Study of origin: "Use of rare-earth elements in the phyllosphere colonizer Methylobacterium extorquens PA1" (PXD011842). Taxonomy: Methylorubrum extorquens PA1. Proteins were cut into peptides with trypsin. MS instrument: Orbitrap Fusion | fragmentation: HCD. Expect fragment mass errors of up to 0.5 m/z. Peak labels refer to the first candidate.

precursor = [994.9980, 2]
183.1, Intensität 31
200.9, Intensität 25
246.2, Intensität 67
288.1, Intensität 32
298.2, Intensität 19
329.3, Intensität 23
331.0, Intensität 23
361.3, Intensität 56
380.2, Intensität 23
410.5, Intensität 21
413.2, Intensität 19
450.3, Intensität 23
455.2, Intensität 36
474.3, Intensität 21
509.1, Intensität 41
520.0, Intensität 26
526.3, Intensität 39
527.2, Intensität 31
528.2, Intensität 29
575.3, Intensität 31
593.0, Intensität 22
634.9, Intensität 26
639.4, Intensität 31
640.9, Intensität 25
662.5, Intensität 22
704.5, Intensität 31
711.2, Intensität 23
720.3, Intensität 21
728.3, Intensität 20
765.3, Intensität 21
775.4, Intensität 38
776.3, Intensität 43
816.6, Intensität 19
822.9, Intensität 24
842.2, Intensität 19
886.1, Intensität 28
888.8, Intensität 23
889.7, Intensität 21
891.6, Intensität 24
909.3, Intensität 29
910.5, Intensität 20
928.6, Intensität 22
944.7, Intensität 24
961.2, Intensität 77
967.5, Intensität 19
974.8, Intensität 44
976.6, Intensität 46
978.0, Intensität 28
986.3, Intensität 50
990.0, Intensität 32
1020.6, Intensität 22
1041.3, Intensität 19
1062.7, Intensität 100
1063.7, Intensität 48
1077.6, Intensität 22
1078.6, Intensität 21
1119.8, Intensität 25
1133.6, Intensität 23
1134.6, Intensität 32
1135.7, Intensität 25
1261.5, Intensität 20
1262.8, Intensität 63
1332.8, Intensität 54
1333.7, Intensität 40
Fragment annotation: y2 = 246.2 | y3 = 361.3 | y4 = 474.3 | y5 = 575.3 | y6 = 704.5 | y7 = 775.4 | y8 = 888.8 | y10 = 1062.7 | y11 = 1133.6 | y12 = 1261.5 | y13 = 1332.8 | b2 = 200.9 | b3 = 288.1 | b8 = 728.3 | b2-H2O = 183.1 | b5-H2O = 455.2 | b6-H2O = 526.3 | b7-H2O = 639.4 | b8-NH3 = 711.2 | p-H2O++ = 986.3 | y10 isotope = 1063.7 | y13 isotope = 1333.7
Interpretation: EASQGALAQASSLAETLDAR
Certainty: 99%
Modifications: none | Chemical formula: C81H137N25O33 | Calculated mass: 1987.9811 Da | Matched intensity: 42% | Cleavages seen: 13 of 19 | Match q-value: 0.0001 | Neutral mass: 1987.981 Da